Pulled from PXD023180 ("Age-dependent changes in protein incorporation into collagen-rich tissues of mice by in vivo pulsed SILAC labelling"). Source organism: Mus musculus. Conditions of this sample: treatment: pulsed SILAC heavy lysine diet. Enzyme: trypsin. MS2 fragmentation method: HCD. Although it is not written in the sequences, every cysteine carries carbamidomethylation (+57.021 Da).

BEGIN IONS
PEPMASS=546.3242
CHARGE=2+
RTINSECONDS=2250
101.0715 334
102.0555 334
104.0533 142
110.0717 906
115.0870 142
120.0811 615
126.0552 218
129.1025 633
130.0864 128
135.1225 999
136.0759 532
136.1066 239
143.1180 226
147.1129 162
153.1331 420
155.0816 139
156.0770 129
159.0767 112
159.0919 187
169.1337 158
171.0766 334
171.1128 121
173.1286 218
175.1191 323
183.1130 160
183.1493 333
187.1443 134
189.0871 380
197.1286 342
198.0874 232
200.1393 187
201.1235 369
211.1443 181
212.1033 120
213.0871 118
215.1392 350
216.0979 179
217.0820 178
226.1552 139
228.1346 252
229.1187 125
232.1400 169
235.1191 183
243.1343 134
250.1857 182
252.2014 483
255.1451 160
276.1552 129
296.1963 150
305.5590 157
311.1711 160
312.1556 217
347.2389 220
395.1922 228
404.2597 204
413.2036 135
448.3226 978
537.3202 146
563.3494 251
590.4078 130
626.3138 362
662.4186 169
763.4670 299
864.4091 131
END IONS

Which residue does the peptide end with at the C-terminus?
K, that is, lysine.

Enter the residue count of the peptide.
It has 10 residues.

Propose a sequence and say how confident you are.
QSLTVDPVVK[Label:13C(6)]
Confidence: confident, 99%

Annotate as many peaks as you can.
a1+ = 101.0715, y1-H2O+ = 135.1225, y1-NH3+ = 136.1066, y1+ = 153.1331, b2-H2O+ = 198.0874, b2+ = 216.0979, y2+ = 252.2014, internal PVV = 296.1963, b3-H2O+ = 311.1711, b3-NH3+ = 312.1556, b4-NH3+ = 413.2036, y4+ = 448.3226, p-H2O++ = 537.3202, y5+ = 563.3494, b6-H2O+ = 626.3138, y6+ = 662.4186, y7+ = 763.4670